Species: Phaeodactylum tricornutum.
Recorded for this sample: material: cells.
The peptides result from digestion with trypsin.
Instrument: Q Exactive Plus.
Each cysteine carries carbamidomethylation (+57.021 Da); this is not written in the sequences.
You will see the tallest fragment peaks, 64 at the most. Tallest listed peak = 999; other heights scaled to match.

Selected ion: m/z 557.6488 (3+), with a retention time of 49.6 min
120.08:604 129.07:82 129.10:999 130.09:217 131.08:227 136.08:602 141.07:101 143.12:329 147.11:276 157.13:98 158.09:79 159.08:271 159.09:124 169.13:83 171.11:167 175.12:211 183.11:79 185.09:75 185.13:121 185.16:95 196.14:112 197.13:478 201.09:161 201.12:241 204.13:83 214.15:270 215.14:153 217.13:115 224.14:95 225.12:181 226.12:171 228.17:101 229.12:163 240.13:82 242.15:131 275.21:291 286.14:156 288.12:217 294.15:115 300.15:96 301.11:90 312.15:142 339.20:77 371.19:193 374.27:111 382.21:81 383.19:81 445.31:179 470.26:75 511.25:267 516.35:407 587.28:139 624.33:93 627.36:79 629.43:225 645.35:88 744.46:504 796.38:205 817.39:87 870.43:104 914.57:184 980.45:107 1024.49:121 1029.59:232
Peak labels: 147.11 (y1+ +K), 275.21 (y2+ +K), 374.27 (y3+ +V), 445.31 (y4+ +A), 516.35 (y5+ +A), 629.43 (y6+ +I), 744.46 (y7+ +D), 914.57 (y9+ +GL), 1029.59 (y10+ +D), 242.15 (b2+ +QL), 129.10 (y1-H2O+), 130.09 (y1-NH3+), 627.36 (y12-H2O++), 224.14 (b2-H2O+), 225.12 (b2-NH3+), 312.15 (b3-NH3+), 382.21 (b4-H2O+), 383.19 (b4-NH3+), 511.25 (b5-H2O+), 624.33 (b6-H2O+), 796.38 (b8-H2O+), 1024.49 (b10-H2O+), 214.15 (a2+), 286.14 (int(LDG)), 288.12 (int(SAE)), 300.15 (int(DIA)), 371.19 (int(DIAA))
Proposed peptide: QLSAELDGLDIAAVKK, 0.99
Modified residues: none; Formula: C73H127N19O25; Theoretical neutral mass: 1669.9251 Da; Bond coverage: 10 of 15; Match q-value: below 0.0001; Protein match: Alanine--tRNA ligase (PTTT1_LOCUS14719, A0A8J9T9Q1); Residues whose order the peaks leave open: Q1-L2, S3-L6, G8-L9